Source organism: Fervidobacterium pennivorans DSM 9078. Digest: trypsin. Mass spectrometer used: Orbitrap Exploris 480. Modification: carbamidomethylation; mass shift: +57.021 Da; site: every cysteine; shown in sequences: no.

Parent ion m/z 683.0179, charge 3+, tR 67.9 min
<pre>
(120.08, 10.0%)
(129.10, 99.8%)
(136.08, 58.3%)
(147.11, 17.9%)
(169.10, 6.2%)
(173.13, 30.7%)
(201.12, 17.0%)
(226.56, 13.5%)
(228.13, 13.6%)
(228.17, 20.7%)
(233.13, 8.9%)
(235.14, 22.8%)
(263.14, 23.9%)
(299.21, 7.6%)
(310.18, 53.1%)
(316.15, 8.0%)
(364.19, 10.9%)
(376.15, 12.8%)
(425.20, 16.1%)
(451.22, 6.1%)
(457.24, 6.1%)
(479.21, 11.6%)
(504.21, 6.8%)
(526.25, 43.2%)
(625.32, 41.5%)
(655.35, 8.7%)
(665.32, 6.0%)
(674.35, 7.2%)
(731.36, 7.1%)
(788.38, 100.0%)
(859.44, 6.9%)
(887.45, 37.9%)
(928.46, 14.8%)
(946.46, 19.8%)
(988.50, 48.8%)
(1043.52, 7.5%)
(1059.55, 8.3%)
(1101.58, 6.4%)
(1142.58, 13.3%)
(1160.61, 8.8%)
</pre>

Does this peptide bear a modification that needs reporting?
The answer is no.

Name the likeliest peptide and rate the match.
VKAPYDGAGSLTVYVTDYK - very strong, 99%

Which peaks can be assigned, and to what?
ion	m/z
y1	147.11
y2	310.18
y3	425.20
y4	526.25
y5	625.32
y6	788.38
y7	887.45
y8	988.50
y9	1101.58
b2	228.17
b3	299.21
b6	674.35
b10	946.46
b11	1059.55
y1-H2O	129.10
b10-H2O	928.46
b12-H2O	1142.58
int. AP	169.10
int. SL-CO	173.13
int. SL	201.12
int. VY-CO	235.14
int. VY	263.14
int. VTD	316.15
int. TVY	364.19
int. PYD	376.15
int. YVTD	479.21
int. PYDGA	504.21
immonium Y	136.08

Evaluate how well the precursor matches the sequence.
The calculated m/z is 683.0176, so the error is +0.4 ppm.